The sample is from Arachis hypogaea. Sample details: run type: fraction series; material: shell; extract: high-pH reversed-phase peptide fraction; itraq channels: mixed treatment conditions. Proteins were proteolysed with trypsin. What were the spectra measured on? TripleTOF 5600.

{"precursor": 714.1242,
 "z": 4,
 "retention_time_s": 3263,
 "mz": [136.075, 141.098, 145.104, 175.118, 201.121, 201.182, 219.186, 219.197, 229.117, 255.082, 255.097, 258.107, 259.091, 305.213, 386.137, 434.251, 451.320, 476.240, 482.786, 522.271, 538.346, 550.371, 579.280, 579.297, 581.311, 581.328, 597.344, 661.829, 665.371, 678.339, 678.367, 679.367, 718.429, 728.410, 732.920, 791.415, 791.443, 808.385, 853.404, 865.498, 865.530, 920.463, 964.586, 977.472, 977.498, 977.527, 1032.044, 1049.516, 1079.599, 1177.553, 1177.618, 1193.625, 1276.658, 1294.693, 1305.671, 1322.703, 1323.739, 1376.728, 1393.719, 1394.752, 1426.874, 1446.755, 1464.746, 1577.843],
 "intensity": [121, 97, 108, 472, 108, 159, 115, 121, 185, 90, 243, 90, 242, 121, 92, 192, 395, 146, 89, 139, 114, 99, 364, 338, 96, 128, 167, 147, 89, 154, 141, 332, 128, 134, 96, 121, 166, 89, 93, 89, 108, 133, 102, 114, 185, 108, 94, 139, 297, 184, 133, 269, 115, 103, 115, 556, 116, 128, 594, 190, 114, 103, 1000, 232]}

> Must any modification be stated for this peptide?
Yes, modified as follows: an iTRAQ 8-plex tag on the N-terminus.

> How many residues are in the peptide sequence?
24 residues in total.

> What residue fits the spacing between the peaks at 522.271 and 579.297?
Taking the difference yields 57.026, in agreement with glycine (G), residue mass 57.021.

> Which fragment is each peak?
175.118 y1 +R, 522.271 y4 +AFE, 579.297 y5 +G, 678.367 y6 +V, 791.443 y7 +L, 977.498 y9 +GE, 1276.658 y12 +VEA, 865.530 b5, 964.586 b6 +V, 1079.599 b7 +D, 597.344 b8++ +N, 1322.703 b9 +E, 1393.719 b10 +A, 1464.746 b11 +A, 1577.843 b12 +L, 1032.044 b17++, 1305.671 b9-NH3, 1376.728 b10-NH3, 1446.755 b11-H2O, 1193.625 b21-NH3++, 229.117 internal VE, 258.107 internal EAG, 305.213 cleaved tag

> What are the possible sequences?
[+304.2054]-RGTVFVDNEAALVEAGELVGAFER
Confidence: 99%

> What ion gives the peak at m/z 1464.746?
The ion b11 accounts for m/z 1464.746: the first 11 residues (RGTVFVDNEAA), charge 1+.

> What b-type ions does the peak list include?
b5, b6, b7, b8, b9, b10, b11, b12 and b17.

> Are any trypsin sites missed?
The missed-cleavage count is 1, with no cut after R1.